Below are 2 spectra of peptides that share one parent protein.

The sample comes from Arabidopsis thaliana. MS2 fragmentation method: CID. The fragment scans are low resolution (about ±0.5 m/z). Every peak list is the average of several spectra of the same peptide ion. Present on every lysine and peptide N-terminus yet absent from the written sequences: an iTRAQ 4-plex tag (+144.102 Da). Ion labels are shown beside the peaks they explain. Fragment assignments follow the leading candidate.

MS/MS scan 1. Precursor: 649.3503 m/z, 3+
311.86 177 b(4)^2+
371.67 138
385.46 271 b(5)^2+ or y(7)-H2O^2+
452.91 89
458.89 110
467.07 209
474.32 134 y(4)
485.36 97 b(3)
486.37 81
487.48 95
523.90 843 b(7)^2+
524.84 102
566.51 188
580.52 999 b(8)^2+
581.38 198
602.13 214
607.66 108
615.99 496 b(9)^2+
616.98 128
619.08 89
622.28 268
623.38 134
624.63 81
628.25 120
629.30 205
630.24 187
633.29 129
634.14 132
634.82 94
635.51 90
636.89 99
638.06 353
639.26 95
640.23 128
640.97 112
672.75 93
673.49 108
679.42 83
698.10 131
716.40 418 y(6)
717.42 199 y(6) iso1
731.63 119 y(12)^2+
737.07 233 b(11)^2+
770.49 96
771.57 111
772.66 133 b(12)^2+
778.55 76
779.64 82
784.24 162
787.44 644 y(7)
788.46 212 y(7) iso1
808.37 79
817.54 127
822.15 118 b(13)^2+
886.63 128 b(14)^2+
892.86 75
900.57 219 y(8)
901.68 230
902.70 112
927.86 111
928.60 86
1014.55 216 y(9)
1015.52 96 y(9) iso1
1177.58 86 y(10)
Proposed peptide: NIIHFYNLANQAVER, 99%

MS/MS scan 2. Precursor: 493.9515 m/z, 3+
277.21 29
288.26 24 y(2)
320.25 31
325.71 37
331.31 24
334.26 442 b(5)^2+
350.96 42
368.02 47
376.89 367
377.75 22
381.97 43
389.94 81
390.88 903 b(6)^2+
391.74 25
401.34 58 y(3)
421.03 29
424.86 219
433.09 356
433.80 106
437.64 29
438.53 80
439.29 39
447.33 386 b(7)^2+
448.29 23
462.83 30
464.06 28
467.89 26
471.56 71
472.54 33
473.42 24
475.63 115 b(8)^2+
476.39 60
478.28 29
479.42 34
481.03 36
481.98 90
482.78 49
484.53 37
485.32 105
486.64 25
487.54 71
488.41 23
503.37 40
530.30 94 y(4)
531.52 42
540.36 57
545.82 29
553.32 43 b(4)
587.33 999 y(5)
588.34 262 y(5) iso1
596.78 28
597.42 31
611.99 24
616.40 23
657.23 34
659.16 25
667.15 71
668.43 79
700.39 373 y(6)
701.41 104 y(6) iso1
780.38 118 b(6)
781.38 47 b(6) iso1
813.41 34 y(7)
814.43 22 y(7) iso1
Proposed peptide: VGHDNLIGEIIR, 99%

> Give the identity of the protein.
V-type proton ATPase catalytic subunit A (VHA-A, O23654).

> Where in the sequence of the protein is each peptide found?
VGHDNLIGEIIR (48-59), NIIHFYNLANQAVER (546-560).

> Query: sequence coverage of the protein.
4% of the protein: 27 of 623 residues.